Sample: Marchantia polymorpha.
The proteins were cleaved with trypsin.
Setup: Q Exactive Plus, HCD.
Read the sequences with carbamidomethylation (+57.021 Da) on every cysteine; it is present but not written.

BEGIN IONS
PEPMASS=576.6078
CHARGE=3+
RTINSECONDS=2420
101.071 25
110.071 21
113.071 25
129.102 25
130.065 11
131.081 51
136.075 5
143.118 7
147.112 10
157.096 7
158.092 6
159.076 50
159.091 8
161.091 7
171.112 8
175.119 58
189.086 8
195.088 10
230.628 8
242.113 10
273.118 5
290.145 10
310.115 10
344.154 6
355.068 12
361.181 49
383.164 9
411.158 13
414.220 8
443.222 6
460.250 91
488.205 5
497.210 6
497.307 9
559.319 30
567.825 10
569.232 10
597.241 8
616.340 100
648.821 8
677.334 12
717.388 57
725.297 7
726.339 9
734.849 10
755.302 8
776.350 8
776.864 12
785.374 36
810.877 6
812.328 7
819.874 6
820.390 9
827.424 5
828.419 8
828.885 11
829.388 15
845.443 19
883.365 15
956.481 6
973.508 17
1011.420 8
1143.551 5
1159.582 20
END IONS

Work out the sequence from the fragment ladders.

The precursor ion at m/z 576.6078 carries charge 3+, so its neutral mass is 1726.802 Da.

We read the y series from the C-terminus, starting from water plus a proton (19.018):
y1 175.119: +156.101 = R
y2 290.145: +115.026 = D
y3 361.181: +71.036 = A
y4 460.250: +99.069 = V
y5 559.319: +99.069 = V
y6 616.340: +57.021 = G
y7 717.388: +101.048 = T
y8 845.443: +128.055 = Q
y9 973.508: +128.065 = Q
y10 1159.582: +186.074 = W
From the last y ion to the whole peptide (MH+): 568.23 = residues not identified by this step

b series, N-terminal residue first, counted from a proton (1.007):
b2 159.076: +158.069 = a gap that fits A + S, or G + T (order open)
b? 569.232: +410.156 = residues not identified by this step
b? 755.302: +186.070 = W
b? 883.365: +128.063 = Q
b? 1011.420: +128.055 = Q

The steps fix [gap 158.069][gap 410.156]WQQTGVVADR, where a mass stands for residues that they leave open.

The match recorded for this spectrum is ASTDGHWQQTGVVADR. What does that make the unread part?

Gap 158.069 -> AS (158.069)
Gap 410.156 -> TDGH (410.155)
Its calculated mass is 1726.802 Da, and the precursor gives 1726.802.

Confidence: 99%
What each peak is: 101.071 imm Q, 110.071 imm H, 129.102 GV-CO internal, 131.081 a2, 143.118 VA-CO internal, 157.096 GV internal, 158.092 y1-NH3, 159.076 b2, 159.091 imm W, 161.091 ST-CO internal, 171.112 VA internal, 175.119 y1, 189.086 ST internal, 195.088 GH internal, 230.628 y4^2, 242.113 b3-H2O, 273.118 y2-NH3, 290.145 y2, 310.115 DGH internal, 344.154 y3-NH3, 361.181 y3, 411.158 TDGH internal, 414.220 y8-H2O^2, 443.222 y4-NH3, 460.250 y4, 497.210 b9-H2O^2, 559.319 y5, 569.232 b6, 616.340 y6, 648.821 y11^2, 677.334 y12^2, 717.388 y7, 726.339 y13-NH3^2, 734.849 y13^2, 755.302 b7, 776.864 y14-NH3^2, 785.374 y14^2, 819.874 y15-H2O^2, 827.424 y8-H2O, 828.419 y8-NH3, 828.885 y15^2, 829.388 y15^2 M+1, 845.443 y8, 883.365 b8, 956.481 y9-NH3, 973.508 y9, 1011.420 b9, 1159.582 y10